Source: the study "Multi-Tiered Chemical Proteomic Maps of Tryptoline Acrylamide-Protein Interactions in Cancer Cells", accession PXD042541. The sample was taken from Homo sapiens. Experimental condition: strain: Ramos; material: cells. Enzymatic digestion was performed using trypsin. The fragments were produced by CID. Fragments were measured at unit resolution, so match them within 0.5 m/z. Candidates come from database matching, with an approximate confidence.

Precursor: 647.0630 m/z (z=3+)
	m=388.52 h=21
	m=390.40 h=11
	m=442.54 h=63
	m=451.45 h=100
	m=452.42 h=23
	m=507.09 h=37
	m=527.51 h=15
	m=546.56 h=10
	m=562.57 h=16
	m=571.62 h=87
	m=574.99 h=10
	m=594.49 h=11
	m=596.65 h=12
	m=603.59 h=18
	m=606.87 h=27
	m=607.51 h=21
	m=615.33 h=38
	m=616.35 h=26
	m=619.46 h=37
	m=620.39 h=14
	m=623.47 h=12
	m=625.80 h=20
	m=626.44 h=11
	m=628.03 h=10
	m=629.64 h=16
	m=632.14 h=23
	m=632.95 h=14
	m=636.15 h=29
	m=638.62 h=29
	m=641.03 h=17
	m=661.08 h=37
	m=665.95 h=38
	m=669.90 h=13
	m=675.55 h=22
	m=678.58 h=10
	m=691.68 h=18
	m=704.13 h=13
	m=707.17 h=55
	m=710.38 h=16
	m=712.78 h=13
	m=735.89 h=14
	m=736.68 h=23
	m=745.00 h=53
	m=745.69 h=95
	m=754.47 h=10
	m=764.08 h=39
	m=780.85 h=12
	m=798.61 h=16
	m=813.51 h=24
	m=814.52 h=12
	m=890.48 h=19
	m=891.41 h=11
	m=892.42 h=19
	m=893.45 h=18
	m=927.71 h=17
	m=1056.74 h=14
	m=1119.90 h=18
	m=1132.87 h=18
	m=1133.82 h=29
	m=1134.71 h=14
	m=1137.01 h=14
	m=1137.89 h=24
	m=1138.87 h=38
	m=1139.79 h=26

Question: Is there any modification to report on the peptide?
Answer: Yes, as follows: a TMTpro tag on K11 and a TMTpro tag on K12.

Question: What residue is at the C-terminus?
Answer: It is lysine (K).

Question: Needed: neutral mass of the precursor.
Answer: The expression (m/z − 1.00728) × 3 evaluates to 1938.167 Da.

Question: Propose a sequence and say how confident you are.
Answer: {"SNIVLLSAEEK(+304.21)K(+304.21)": "almost certain, 99%"}

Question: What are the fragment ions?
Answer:
451.45 → y1
442.54 → y2^2+
507.09 → y3^2+
571.62 → y4^2+
707.17 → y7^2+
527.51 → b5
798.61 → b8
927.71 → b9
1056.74 → b10
745.00 → b11^2+
452.42 → y1 isotope

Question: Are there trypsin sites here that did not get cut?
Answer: The enzyme failed to cut after K11, giving a count of 1.

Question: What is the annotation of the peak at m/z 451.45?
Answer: Ion: y1. m/z: 451.45. Corresponds to the last residue (K), charge 1+.

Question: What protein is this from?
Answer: B-lymphocyte antigen CD20 (MS4A1, P11836), residues 225 to 236.